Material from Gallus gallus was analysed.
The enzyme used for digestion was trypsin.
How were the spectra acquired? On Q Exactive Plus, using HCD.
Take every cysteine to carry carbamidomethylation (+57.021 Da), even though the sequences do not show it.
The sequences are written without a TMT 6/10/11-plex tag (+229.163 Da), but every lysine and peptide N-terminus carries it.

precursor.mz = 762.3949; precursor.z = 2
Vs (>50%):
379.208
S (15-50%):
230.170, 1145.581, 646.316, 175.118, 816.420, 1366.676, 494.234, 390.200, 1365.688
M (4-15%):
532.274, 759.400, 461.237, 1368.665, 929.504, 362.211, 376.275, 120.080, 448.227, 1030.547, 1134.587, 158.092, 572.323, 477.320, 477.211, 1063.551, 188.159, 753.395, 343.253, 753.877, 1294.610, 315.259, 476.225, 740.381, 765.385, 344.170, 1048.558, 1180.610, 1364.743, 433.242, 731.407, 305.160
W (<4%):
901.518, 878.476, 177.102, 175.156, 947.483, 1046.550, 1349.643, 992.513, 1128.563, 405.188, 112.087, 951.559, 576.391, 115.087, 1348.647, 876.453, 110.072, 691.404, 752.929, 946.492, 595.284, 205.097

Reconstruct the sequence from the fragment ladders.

Precursor neutral mass is 1522.775 Da (m/z 762.3949, charge state 2+).

The y ions, taken from the C-terminus, build up from water plus a proton (19.018):
y1 175.118: +156.100 = R
y3 379.208: +204.090 = a gap that may be F + G (this step gives no order)
y4 494.234: +115.026 = tentatively D
y5 595.284: +101.050 = T
y7 765.385: +170.101 = a gap that may be A + V, or G + L/I (this step gives no order)
y8 878.476: +113.091 = L/I
y9 992.513: +114.037 = N
y10 1063.551: +71.038 = A
y11 1134.587: +71.036 = A
From the end of the y ladder to the whole peptide (MH+): 389.20 = C(+57.02) with the terminal +229.16

Start at 1.007 (a proton) and follow the b series from the N-terminus:
b1 390.200: +389.193 = C(+57.02) with the terminal +229.16
b2 461.237: +71.037 = A
b3 532.274: +71.037 = A
b4 646.316: +114.042 = N
b5 759.400: +113.084 = L/I
b6 816.420: +57.020 = G
b7 929.504: +113.084 = L/I
b8 1030.547: +101.043 = T
b9 1145.581: +115.034 = tentatively D
Remaining mass between the last b ion and MH+ - H2O: 360.19 = a gap (residues unknown)

Putting the steps together: CAANLGLT{115.034}{204.090}R. This is not a full sequence. L is written for L/I.

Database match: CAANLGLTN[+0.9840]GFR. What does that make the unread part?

Gap 115.034 -> N[+0.9840] (115.027)
Gap 204.090 -> GF (204.090)
The whole peptide comes to 1522.777 Da, against 1522.775 measured.

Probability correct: 99%
Matched peaks: [(112.087, "imm. R-17"), (120.080, "imm. F"), (158.092, "y1-17"), (175.118, "y1"), (177.102, "internal GF-28"), (205.097, "internal GF"), (230.170, "tag ion"), (305.160, "y2-17"), (379.208, "y3"), (390.200, "b1"), (433.242, "a2"), (461.237, "b2"), (476.225, "y4-18"), (477.211, "y4-17"), (494.234, "y4"), (532.274, "b3"), (595.284, "y5"), (646.316, "b4"), (731.407, "a5"), (753.395, "precursor-18^2"), (753.877, "precursor-17^2"), (759.400, "b5"), (765.385, "y7"), (816.420, "b6"), (878.476, "y8"), (929.504, "b7"), (992.513, "y9"), (1030.547, "b8"), (1063.551, "y10"), (1134.587, "y11"), (1145.581, "b9")]